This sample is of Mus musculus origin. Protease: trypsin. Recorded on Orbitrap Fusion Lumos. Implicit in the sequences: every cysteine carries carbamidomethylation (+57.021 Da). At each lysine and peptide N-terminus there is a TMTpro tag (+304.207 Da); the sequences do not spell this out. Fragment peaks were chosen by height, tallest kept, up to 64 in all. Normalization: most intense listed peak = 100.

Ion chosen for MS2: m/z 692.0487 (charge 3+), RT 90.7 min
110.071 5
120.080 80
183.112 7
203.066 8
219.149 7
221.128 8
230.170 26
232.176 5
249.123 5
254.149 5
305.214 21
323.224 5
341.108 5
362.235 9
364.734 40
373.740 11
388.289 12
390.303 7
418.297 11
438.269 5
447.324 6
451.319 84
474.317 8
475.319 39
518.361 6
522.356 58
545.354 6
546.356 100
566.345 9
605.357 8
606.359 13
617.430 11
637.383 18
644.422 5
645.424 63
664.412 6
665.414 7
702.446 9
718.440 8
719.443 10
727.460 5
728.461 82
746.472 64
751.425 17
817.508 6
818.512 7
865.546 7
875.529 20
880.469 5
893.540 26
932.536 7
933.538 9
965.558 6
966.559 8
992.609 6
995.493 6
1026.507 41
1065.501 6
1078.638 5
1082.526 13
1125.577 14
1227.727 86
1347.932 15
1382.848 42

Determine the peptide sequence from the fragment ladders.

The 3+ precursor ion, m/z 692.0487, has neutral mass 2073.124 Da.

y-ion series, C-terminus onward, starting at 19.018 (water plus a proton):
y1 451.319: +432.301 = K(+304.21)
y2 522.356: +71.037 = A
y3 637.383: +115.027 = D
y4 751.425: +114.042 = N
y5 880.469: +129.044 = E
y6 995.493: +115.024 = D
y7 1082.526: +87.033 = S
What is left from the last y ion to MH+: 991.61 = a gap, not read here

b ions read from the N-terminal end; the starting point is a proton (1.007):
b1 362.235: +361.228 = G with the terminal +304.21
b2 475.319: +113.084 = L/I
b3 546.356: +71.037 = A
b4 645.424: +99.068 = V
b5 746.472: +101.048 = T
b6 893.540: +147.068 = F
b7 992.609: +99.069 = V

GLAVTFVSDENDAK, calculated mass 2073.124 Da, is the peptide that was matched. The masses do not tell L from I, so that choice is not read from the ladders.

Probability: 99%
Peak assignments: imm(F) (120.080), internal SD (203.066), internal TF-CO (221.128), internal TF (249.123), intact tag (305.214), b(1) (362.235), a(2) (447.324), y(1) (451.319), b(2) (475.319), a(3) (518.361), y(2) (522.356), b(3) (546.356), a(4) (617.430), y(3) (637.383), b(4) (645.424), b(5)-H2O (728.461), b(5) (746.472), y(4) (751.425), a(6) (865.546), b(6)-H2O (875.529), y(5) (880.469), b(6) (893.540), b(7) (992.609), y(6) (995.493), y(7)-NH3 (1065.501), y(7) (1082.526)
Looks chimeric with: LGMIVDK (2+, m/z 692.43): y(2) (566.345), b(3) (606.359), y(3) (665.414), b(4) (719.443), b(5) (818.512), b(6) (933.538), y(6) (966.559)